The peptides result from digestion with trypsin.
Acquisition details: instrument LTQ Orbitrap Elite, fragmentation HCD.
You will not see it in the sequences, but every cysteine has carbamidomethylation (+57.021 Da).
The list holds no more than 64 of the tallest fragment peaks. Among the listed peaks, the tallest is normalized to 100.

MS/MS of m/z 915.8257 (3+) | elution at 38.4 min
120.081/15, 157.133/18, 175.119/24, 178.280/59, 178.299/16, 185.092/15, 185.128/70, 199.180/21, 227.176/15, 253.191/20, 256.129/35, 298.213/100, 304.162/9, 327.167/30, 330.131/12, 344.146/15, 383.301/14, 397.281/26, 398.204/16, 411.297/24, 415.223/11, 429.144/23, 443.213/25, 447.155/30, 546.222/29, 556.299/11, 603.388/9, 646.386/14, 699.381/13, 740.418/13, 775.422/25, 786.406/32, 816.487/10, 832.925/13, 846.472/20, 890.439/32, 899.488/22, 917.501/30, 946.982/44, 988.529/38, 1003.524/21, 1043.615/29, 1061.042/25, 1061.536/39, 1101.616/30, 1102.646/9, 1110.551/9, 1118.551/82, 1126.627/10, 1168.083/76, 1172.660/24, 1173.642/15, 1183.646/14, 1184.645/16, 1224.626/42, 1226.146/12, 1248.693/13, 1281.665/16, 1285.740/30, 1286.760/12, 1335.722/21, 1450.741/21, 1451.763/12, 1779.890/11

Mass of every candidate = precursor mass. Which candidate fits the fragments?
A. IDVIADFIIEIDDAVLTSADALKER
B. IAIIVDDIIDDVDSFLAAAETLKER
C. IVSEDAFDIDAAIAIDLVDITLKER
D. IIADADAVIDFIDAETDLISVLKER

B, peptide IAIIVDDIIDDVDSFLAAAETLKER. b and y ions matched: 2 for A, 24 for B, 4 for C and 5 for D.

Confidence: 99%
Assignments:
120.08: imm F
157.13: a2+
175.12: y1+
185.13: b2+
199.18: II-CO internal
227.18: II internal
298.21: b3+
304.16: y2+
330.13: VDD internal
344.15: DDI internal
383.30: a4+
397.28: AIIV internal
411.30: b4+
443.21: IVDD internal
646.39: y5+
740.42: b7+
775.42: y6+
832.93: y15++
846.47: y7+
890.44: y16++
899.49: y8-H2O+
917.50: y8+
946.98: y17++
988.53: y9+
1003.52: y18++
1061.04: y19++
1061.54: y19++ iso1
1101.62: y10+
1118.55: y20++
1168.08: y21++
1224.63: y22++
1248.69: y11+
1335.72: y12+
1450.74: y13+
1779.89: y16+